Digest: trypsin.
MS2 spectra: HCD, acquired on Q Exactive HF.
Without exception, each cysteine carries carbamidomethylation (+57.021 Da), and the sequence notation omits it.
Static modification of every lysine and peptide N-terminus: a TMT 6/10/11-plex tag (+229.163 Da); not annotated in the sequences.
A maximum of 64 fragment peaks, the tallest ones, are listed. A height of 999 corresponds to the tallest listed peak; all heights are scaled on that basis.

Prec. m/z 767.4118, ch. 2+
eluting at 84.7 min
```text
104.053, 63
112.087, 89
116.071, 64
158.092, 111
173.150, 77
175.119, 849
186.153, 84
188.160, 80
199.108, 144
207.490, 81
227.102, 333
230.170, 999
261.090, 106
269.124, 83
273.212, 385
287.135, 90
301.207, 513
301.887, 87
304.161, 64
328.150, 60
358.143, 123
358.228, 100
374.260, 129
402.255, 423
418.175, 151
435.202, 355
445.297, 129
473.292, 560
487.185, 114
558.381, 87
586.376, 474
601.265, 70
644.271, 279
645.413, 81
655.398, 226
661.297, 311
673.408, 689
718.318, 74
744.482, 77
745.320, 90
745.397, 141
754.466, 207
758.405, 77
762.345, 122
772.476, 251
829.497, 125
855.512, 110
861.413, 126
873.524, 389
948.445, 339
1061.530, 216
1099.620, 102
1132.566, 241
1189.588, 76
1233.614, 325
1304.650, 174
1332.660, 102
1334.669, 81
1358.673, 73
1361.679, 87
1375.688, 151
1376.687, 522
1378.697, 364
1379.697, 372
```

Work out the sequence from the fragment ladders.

The precursor m/z of 767.4118 at charge 2+ translates to a neutral mass of 1532.809 Da.

y series (read from the C-terminus; start 19.018, water plus a proton):
y1 175.119: +156.101 = R
y2 304.161: +129.042 = E
y3 435.202: +131.041 = M
y5 661.297: +226.095 = a gap that fits E + P (order open)
y6 762.345: +101.048 = T
y7 861.413: +99.068 = V
y8 948.445: +87.032 = S
y9 1061.530: +113.085 = L/I
y10 1132.566: +71.036 = A
y11 1233.614: +101.048 = T
Step from the final y ion to the whole peptide (MH+): 300.20 = A with the terminal +229.16

Here is the b series, read from the N-terminus and starting from a proton (1.007):
b1 301.207: +300.200 = A with the terminal +229.16
b2 402.255: +101.048 = T
b3 473.292: +71.037 = A
b4 586.376: +113.084 = L/I
b5 673.408: +87.032 = S
b6 772.476: +99.068 = V
b7 873.524: +101.048 = T
b9 1099.620: +226.096 = a gap that fits E + P (order open)
Last b -> MH+ - H2O (whole peptide): 416.19 = an open gap

Sequence with mass gaps: ATALSVT<gap 226.096>MER. L is written for L/I.

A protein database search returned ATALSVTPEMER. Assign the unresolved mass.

226.096: PE, 226.095 by calculation
Whole peptide: calculated 1532.807 Da, measured 1532.809.

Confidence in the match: almost certain, 99%
Peak labels: {"whole tag": 230.170, "y1": 175.119, "b5": 673.408, "b3": 473.292, "b1": 301.207, "b4": 586.376, "b2": 402.255, "b7": 873.524, "a1": 273.212, "y3": 435.202, "y8": 948.445, "PE internal": 227.102, "y11": 1233.614, "y5": 661.297, "y5-NH3": 644.271, "b6": 772.476, "y10": 1132.566, "b5-H2O": 655.398, "y9": 1061.530, "b6-H2O": 754.466, "y3-NH3": 418.175, "TP internal": 199.108, "a3": 445.297, "a2": 374.260, "y7": 861.413, "PEM internal": 358.143, "y6": 762.345, "PEME internal": 487.185, "y1-NH3": 158.092, "b7-H2O": 855.512, "EM internal": 261.090, "b9": 1099.620, "y6-NH3": 745.320, "y2-NH3": 287.135, "immonium R-NH3": 112.087, "a4": 558.381, "a5": 645.413, "precursor-H2O²⁺": 758.405, "a6": 744.482, "y2": 304.161, "immonium M": 104.053, "TPE internal": 328.150}